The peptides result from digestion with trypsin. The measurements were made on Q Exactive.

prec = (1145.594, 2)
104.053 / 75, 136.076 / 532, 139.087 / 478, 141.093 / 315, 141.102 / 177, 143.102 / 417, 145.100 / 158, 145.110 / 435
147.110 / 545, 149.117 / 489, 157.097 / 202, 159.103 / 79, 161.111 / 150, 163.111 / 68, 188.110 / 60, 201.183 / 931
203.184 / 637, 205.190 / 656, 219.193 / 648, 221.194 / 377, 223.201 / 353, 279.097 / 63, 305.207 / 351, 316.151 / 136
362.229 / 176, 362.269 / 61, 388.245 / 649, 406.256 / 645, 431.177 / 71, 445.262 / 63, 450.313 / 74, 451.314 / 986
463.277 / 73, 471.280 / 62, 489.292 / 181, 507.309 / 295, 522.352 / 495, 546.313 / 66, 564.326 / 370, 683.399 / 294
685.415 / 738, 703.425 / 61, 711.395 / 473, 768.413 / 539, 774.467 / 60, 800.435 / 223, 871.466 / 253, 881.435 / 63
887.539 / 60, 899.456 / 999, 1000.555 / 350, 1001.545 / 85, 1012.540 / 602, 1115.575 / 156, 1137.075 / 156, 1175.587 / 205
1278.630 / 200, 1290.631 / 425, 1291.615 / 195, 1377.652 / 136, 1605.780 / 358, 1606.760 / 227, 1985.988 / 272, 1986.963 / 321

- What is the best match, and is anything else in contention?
    [iTRAQ8plex]-TTGFGMIYDSLDYAK[iTRAQ8plex] [99%]

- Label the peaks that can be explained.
  899.456 b6; 451.314 y1; 685.415 y3; 406.256 b1; 1012.540 b7; 768.413 b5; 136.076 immonium Y; 522.352 y2; 711.395 b4; 1290.631 b9; 564.326 b3; 1605.780 b12; 1000.555 y6; 507.309 b2; 683.399 a4; 800.435 y4; 1175.587 b8; 1278.630 y8; 489.292 b2-H2O; 1115.575 y7; 1137.075 p-NH3(2+); 1377.652 b10; 316.151 int. DSL; 104.053 immonium M; 431.177 int. DSLD; 546.313 b3-H2O; 279.097 int. YD; 881.435 b6-H2O